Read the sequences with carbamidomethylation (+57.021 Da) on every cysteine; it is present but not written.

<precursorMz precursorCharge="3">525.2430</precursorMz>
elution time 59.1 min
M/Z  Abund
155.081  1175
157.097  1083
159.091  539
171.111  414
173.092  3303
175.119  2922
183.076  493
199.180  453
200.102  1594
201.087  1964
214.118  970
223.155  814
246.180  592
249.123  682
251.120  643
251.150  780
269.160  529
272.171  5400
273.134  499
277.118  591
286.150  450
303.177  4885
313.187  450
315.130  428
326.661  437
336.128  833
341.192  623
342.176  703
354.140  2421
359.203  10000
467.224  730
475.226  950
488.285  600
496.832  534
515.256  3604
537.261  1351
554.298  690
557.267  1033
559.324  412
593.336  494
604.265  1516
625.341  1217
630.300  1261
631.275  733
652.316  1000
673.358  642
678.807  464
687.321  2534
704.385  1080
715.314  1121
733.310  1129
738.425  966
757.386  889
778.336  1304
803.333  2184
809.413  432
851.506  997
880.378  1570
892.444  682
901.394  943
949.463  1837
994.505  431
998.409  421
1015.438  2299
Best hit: AENWCRPSVDPSR (0.99)
Modified residues: only the fixed ones | Theoretical neutral mass: 1572.7103 Da | Precursor mass error: -2.0 ppm | Explained intensity: 32% | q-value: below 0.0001 | From protein: DNA mismatch repair protein MutS (mutS, Q5LWH0) | Protein positions: 574-586 | Residues the ladder does not order: A1-E2, C5-R6, P7-D10, P11-S12
What each peak is:
- y1, 175.12
- y3, 359.20
- y7, 757.39
- y9++, 537.26
- y10++, 630.30
- y11++, 687.32
- b2, 201.09
- b3, 315.13
- y3-H2O, 341.19
- y3-NH3, 342.18
- y11-NH3++, 678.81
- b2-H2O, 183.08
- a2, 173.09
- Imm-W, 159.09
Looks chimeric with: SEHILGTALHPDQR (3+), giving y2 303.18, b3 354.14, b4 467.22, y4 515.26, y5 652.32, b8 809.41, y9 994.51

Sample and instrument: The study covers Alteromonas macleodii and Ruegeria pomeroyi DSS-3. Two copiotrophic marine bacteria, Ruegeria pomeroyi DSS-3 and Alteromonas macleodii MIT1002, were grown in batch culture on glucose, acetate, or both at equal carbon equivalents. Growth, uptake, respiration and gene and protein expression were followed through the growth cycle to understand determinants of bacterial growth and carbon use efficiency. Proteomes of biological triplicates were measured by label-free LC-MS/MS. Proteins were subjected to digestion with trypsin. The measurements were made on Orbitrap Fusion.